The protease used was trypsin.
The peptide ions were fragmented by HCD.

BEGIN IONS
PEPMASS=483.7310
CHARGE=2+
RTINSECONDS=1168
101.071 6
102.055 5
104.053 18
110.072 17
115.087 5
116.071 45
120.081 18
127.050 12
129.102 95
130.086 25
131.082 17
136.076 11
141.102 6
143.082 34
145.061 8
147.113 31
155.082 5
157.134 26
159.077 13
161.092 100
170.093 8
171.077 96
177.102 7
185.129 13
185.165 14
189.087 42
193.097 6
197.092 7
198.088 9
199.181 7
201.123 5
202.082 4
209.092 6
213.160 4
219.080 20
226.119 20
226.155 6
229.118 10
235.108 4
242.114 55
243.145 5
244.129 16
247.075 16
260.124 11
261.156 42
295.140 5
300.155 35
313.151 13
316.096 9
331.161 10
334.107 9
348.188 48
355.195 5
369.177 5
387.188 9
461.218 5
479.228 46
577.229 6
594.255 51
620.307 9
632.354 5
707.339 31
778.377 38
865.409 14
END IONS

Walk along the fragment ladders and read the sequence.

The 2+ precursor at m/z 483.7310 corresponds to a neutral mass of 965.447 Da.

Reading from the C-terminal end, the y series starts at water plus a proton (19.018):
y1 147.113: +128.095 = K
y2 261.156: +114.043 = N
y3 348.188: +87.032 = S
y4 479.228: +131.040 = M
y5 594.255: +115.027 = D
y6 707.339: +113.084 = L/I
y7 778.377: +71.038 = A
y8 865.409: +87.032 = S
What remains between the final y ion and the whole peptide (MH+)? 101.05 = T

Start at 1.007 (a proton) and follow the b series from the N-terminus:
b2 189.087: +188.080 = a gap, perhaps G + M, or S + T
b3 260.124: +71.037 = A

The matching sequence is TSALDMSNK, which has a calculated mass of 965.449 Da. The ladders do not distinguish L from I.

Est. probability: 99%
Interpreted peaks:
ion	m/z
imm. M	104.053
y1-H2O	129.102
y1-NH3	130.086
SA-CO internal	131.082
y1	147.113
AL-CO internal	157.134
SA internal	159.077
a2	161.092
b2-H2O	171.077
AL internal	185.129
b2	189.087
LD-CO internal	201.123
SN internal	202.082
MS internal	219.080
LD internal	229.118
b3-H2O	242.114
y2-H2O	243.145
y2-NH3	244.129
DM internal	247.075
b3	260.124
y2	261.156
ALD internal	300.155
DMS-H2O internal	316.096
y3-NH3	331.161
DMS internal	334.107
y3	348.188
b4-H2O	355.195
SALD internal	387.188
y4-H2O	461.218
y4	479.228
y5-NH3	577.229
y5	594.255
y6	707.339
y7	778.377
y8	865.409